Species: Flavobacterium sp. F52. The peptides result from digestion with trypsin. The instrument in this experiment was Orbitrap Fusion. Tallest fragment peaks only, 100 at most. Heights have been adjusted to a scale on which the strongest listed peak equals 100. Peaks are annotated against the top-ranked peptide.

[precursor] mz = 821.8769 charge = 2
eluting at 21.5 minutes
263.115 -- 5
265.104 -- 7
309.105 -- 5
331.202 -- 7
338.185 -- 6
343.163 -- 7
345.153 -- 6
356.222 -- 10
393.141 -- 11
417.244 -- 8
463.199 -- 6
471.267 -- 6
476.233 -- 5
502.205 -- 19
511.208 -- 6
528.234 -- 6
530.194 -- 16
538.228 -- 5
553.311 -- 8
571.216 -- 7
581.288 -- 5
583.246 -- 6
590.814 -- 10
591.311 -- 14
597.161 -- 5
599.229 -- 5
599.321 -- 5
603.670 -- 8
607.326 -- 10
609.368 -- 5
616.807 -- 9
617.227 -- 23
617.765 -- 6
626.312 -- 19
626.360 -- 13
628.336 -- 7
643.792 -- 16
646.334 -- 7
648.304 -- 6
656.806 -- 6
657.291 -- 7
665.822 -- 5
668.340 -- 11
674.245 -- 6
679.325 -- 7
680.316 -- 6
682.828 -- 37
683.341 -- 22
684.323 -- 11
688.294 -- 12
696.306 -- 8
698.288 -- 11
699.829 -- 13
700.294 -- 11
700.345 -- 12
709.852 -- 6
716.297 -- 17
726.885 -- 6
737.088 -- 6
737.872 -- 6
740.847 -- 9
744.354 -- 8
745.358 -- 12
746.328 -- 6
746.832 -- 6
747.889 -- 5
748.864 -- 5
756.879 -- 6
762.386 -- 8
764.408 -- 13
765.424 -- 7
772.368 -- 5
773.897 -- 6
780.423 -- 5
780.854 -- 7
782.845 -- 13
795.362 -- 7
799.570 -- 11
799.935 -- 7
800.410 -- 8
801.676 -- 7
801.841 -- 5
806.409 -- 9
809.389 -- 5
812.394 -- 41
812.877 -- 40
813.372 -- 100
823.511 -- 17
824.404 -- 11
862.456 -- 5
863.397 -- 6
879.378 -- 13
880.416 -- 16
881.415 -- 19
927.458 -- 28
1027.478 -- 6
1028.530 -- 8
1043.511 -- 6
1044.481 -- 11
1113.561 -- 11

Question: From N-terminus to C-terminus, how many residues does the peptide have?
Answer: Peptide length = 14 residues.

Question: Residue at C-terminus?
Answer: K, that is, lysine.

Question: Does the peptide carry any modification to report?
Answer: No, nothing to report.

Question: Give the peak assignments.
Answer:
331.20	y3
764.41	y7
927.46	y8
1113.56	y10
682.83	y12++
393.14	b3
530.19	b4
617.23	b5
716.30	b6
879.38	b7
583.25	b10++
700.29	b12++
616.81	y11-H2O++
599.23	b5-H2O
698.29	b6-H2O
502.21	a4
812.88	p-H2O++
813.37	p-NH3++

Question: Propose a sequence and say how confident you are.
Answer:
- YDNHSVYASQFSPK [very high]

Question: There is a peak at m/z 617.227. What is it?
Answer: At m/z 617.227 the ion is b5, which denotes the first 5 residues (YDNHS), charge 1+.

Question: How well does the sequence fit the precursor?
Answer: Calc. m/z 821.8784, error -1.9 ppm.

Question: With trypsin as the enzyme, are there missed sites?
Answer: Zero.

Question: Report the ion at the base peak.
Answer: m/z 813.372 is assigned as p-NH3++, that is, the whole peptide after loss of ammonia.